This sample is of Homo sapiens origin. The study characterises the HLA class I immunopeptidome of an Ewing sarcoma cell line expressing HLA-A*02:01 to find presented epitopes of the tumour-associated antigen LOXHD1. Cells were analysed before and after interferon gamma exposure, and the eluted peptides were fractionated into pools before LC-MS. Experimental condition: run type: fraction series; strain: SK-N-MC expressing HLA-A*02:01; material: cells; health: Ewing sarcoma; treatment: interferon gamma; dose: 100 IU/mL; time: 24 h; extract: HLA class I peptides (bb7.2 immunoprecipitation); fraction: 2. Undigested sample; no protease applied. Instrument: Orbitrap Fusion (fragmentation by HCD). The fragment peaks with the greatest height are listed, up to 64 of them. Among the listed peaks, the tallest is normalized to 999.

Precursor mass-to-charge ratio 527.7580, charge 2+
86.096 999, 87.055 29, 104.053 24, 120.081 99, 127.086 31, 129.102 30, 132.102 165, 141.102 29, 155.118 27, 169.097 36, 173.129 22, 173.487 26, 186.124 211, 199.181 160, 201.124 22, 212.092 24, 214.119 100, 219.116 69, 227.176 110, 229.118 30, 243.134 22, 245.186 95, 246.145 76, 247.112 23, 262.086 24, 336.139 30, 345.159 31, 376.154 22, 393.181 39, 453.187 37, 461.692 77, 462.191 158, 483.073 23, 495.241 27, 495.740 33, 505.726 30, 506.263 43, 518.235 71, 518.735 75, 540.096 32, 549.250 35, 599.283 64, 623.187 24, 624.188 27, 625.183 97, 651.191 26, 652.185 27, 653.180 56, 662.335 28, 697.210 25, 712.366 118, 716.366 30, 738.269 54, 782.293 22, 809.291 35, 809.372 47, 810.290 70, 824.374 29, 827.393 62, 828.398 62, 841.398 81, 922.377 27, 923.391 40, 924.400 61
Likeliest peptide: NVMGFIM(ox)NL
How sure: 0.99
Alternative assignments: none in contention
Mods: oxidation on M7 | Elemental formula: C46H75N11O13S2 | Calculated mass: 1053.4987 Da | Mass error: +2.6 ppm | Matched intensity: 49% | Bonds covered: 6 of 8 | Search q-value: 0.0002 | From protein: Josephin-1 (JOSD1, Q15040) | Position in protein: 114-122 | Organism: Homo sapiens | Observed mass: 1053.501 Da | Residues whose order the peaks leave open: N1-V2, G4-F5
Ions assigned:
86.096,Imm-L/I
186.124,a(2)+
132.102,y(1)+
214.119,b(2)+
120.081,Imm-F
841.398,y(7)+
246.145,y(2)+
809.372,b(7)+
506.263,y(4)+
393.181,y(3)+
549.250,b(5)+
345.159,b(3)+
229.118,y(2)-NH3+
336.139,int. MGF
87.055,a(1)+
824.374,y(7)-NH3+
662.335,b(6)+
262.086,int. M(ox)N
104.053,Imm-M
376.154,y(3)-NH3+